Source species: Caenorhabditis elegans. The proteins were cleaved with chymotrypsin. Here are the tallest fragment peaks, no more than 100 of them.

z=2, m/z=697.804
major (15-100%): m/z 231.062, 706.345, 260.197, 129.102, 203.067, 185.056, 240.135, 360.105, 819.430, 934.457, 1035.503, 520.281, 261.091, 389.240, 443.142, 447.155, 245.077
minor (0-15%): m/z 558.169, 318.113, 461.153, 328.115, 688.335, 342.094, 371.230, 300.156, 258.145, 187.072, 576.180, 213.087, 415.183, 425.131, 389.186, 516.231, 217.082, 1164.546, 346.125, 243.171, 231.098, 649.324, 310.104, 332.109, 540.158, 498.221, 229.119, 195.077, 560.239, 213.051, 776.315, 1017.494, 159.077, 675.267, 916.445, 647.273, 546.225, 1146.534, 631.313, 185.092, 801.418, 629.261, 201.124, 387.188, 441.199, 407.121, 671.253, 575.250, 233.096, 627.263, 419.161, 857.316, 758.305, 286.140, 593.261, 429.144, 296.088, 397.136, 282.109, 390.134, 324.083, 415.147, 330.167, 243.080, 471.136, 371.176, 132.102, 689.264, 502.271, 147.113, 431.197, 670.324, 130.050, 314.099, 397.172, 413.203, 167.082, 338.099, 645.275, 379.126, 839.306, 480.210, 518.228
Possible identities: {"DDETDLGEMEKL": "99%"}
Modifications: none | Chemical formula: C56H91N13O26S | Theoretical neutral mass: 1393.5919 Da | Explained intensity: 76% | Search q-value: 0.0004 | Neutral mass: 1393.593 Da | Order not fixed by the main ion series: none
Annotated peaks: 132.10 = y1; 159.08 = internal-GE-CO; 187.07 = internal-GE; 201.12 = internal-DL-CO; 203.07 = a2; 213.05 = b2-H2O; 213.09 = internal-ET-H2O; 217.08 = internal-TD; 229.12 = internal-DL; 231.06 = b2; 231.10 = internal-ET; 233.10 = internal-EM-CO; 240.14 = internal-EK-H2O; 243.08 = internal-EM-H2O; 243.17 = y2-NH3; 245.08 = internal-DE; 258.15 = internal-EK; 260.20 = y2; 261.09 = internal-EM; 286.14 = internal-DLG; 300.16 = internal-LGE; 318.11 = internal-GEM; 328.12 = internal-DET-H2O; 330.17 = internal-TDL; 332.11 = a3; 342.09 = b3-H2O; 346.13 = internal-DET; 360.11 = b3; 371.18 = internal-MEK-H2O; 371.23 = y3-H2O; 387.19 = internal-TDLG; 389.19 = internal-MEK; 389.24 = y3; 390.13 = internal-EME; 415.18 = internal-DLGE; 431.20 = internal-LGEM; 443.14 = b4-H2O; 447.16 = internal-GEME; 461.15 = b4; 502.27 = y4-H2O; 518.23 = internal-EMEK; 520.28 = y4; 558.17 = b5-H2O; 576.18 = b5; 631.31 = y5-H2O; 649.32 = y5; 671.25 = b6-H2O; 688.34 = y6-H2O; 689.26 = b6; 706.35 = y6; 801.42 = y7-H2O; 819.43 = y7; 857.32 = b8-H2O; 916.45 = y8-H2O; 934.46 = y8; 1017.49 = y9-H2O; 1035.50 = y9; 1146.53 = y10-H2O; 1164.55 = y10